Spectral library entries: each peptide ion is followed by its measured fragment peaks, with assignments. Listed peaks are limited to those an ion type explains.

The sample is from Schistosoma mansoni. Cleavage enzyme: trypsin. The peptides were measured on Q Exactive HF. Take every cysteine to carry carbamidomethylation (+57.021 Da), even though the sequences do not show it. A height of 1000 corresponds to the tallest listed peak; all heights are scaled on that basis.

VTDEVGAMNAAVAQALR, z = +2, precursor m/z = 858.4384
175.119;315 "y1+"
201.123;302 "b2+"
298.139;233 "b3-H2O+"
445.192;320 "b4+"
657.404;247 "y6+"
728.441;520 "y7+"
913.523;912 "y9+"
1044.561;303 "y10+"
1172.620;1000 "y12+"
Conf.: 0.99